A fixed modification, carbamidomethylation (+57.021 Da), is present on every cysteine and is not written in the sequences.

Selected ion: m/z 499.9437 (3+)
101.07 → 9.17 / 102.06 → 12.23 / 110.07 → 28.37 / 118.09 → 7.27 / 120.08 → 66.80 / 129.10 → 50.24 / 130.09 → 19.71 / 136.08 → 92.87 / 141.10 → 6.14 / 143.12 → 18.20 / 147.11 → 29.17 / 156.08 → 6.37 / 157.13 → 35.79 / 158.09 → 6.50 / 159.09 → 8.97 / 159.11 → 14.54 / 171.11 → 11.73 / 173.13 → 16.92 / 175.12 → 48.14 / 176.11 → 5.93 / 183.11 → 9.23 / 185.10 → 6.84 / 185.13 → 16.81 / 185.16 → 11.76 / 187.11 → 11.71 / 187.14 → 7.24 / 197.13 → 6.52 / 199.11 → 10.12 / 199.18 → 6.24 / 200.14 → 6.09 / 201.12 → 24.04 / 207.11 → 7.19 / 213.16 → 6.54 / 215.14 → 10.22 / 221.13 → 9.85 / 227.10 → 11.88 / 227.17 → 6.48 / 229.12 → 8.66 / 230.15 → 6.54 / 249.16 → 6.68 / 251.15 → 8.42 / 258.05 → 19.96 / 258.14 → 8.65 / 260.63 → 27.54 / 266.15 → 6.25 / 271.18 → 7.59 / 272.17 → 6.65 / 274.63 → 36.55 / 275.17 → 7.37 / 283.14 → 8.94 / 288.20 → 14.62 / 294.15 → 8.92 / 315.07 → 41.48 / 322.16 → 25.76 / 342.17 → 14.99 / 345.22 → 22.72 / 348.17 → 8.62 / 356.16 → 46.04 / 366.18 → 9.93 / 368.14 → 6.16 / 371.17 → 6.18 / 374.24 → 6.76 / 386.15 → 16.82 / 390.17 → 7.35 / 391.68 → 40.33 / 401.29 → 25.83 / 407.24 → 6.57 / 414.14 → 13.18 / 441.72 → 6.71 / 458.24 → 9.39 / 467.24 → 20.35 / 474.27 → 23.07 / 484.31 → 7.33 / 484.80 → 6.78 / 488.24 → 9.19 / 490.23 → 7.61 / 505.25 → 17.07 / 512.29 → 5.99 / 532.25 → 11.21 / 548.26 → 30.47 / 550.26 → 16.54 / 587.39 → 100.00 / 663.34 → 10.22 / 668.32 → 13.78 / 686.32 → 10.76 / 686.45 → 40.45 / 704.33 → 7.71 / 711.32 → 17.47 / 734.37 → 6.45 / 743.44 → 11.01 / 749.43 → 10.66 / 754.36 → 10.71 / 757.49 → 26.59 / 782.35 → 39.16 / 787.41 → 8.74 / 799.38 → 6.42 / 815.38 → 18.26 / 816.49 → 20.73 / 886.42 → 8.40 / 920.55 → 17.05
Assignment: HLDPSLANYLVQK 90%
PTMs: none
Chemical formula: C68H108N18O20
Backbone bonds with an ion: 7 of 12
Protein's organism: Homo sapiens
Measured neutral mass: 1496.809 Da
Order taken from the database: H1-L2, P4-S5, A7-L10
Ion assignments: 147.11 is y1, 275.17 is y2, 374.24 is y3, 251.15 is b2, 366.18 is b3, 550.26 is b5, 663.34 is b6, 129.10 is y1-18, 130.09 is y1-17, 258.14 is y2-17, 348.17 is b3-18, 532.25 is b5-18, 101.07 is Imm-Q, 110.07 is Imm-H, 136.08 is Imm-Y

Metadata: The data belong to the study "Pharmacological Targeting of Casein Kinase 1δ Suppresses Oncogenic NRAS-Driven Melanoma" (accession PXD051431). The biological material was derived from Homo sapiens. Sample conditions: material: cells; treatment: bait: FLAG-S-USP46; extract: tandem affinity purification (anti-FLAG then S-protein). Protease used: trypsin. Note that the data were acquired on Q Exactive with HCD fragmentation.